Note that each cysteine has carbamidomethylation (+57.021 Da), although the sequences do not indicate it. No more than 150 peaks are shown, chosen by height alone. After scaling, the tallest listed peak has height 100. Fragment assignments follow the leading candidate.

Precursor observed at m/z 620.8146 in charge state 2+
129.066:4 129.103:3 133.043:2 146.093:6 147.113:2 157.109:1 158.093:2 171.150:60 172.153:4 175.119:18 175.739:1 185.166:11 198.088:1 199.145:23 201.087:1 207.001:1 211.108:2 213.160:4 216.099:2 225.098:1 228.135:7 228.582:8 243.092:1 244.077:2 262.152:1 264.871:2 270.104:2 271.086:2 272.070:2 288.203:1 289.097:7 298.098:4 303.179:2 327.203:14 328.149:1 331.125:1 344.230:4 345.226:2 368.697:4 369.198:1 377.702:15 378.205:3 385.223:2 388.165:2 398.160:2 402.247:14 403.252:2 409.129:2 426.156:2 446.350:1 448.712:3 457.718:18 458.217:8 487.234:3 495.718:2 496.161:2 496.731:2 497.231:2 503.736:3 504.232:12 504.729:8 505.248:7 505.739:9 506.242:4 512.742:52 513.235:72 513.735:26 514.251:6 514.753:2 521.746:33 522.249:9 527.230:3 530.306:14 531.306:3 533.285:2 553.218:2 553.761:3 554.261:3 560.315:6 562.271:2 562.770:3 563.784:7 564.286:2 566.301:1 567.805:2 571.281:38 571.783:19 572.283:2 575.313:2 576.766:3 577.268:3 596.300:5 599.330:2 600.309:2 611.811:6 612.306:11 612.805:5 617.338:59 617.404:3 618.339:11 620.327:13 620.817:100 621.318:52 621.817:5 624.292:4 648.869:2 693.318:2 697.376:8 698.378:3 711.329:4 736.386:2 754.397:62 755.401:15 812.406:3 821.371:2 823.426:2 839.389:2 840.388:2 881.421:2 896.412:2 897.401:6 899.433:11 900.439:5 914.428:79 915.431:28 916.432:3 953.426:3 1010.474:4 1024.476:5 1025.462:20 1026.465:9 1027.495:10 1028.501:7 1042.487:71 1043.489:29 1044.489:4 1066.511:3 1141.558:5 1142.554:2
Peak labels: y1 +R (175.12) | y2 +L (288.20) | y3 +G (345.23) | y4 +G (402.25) | y5 +Q (530.31) | y6 +S (617.34) | y7 +H (754.40) | y7++ (377.70) | y8 +C (914.43) | y8++ (457.72) | y9 +Q (1042.49) | y9++ (521.75) | y10 +V (1141.56) | y10++ (571.28) | b2 +VV (199.15) | b3 +Q (327.20) | b4 +C (487.23) | b5 +H (624.29) | b6 +S (711.33) | b7 +Q (839.39) | b8 +G (896.41) | b9 +G (953.43) | b10 +L (1066.51) | y1-H2O (157.11) | y1-NH3 (158.09) | y4-NH3 (385.22) | y6-H2O (599.33) | y6-NH3 (600.31) | y7-H2O (736.39) | y7-H2O++ (368.70) | y8-NH3 (897.40) | y9-H2O (1024.48) | y9-NH3 (1025.46) | y9-H2O++ (512.74) | y9-NH3++ (513.24) | y10-H2O++ (562.27) | y10-NH3++ (562.77) | b6-H2O (693.32) | b7-H2O (821.37) | a2 (171.15) | a5 (596.30) | parent-H2O++ (611.81) | parent-NH3++ (612.31) | parent++ (620.82) | internal SQ-H2O (198.09) | internal SQ (216.10) | internal HS (225.10) | internal VQ (228.14) | internal CH-CO (270.10) | internal QC (289.10) | internal CH (298.10) | internal VQC (388.17) | internal QCH (426.16) | imm C(cam) (133.04) | a2 isotope (172.15) | y7-H2O++ isotope (369.20) | y7++ isotope (378.21) | y4 isotope (403.25) | y8++ isotope (458.22) | y9-NH3++ isotope (513.74) | y9++ isotope (522.25) | y5 isotope (531.31) | y10++ isotope (571.78) | y10++ 2nd isotope (572.28) | parent-NH3++ isotope (612.81) | y6 isotope (618.34) | parent++ isotope (621.32) | parent++ 2nd isotope (621.82) | y7 isotope (755.40) | b7 isotope (840.39) | y8 isotope (915.43) | y8 2nd isotope (916.43) | y9-NH3 isotope (1026.47) | y9 isotope (1043.49) | y9 2nd isotope (1044.49) | y10 isotope (1142.55)
Likeliest peptide: VVQCHSQGGLR
How sure: 99%
Modifications: only the fixed ones
Elemental formula: C50H85N19O16S
Theoretical neutral mass: 1239.6142 Da
Precursor mass error: +0.3 ppm
Explained intensity: 82%
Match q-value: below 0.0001
Taxon: Homo sapiens
Neutral mass: 1239.615 Da
Stretches of unproven order: none

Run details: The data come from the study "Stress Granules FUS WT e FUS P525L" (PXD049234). Source organism: Homo sapiens. Recorded for this sample: material: stress granule immunoprecipitate; genotype: FUS P525L; treatment: anti-GFP pull-down (GFP-G3BP1); stress: sodium arsenite 0.5 mM. Proteins were digested with trypsin. Note that the data were acquired on Orbitrap Exploris 480 with HCD fragmentation.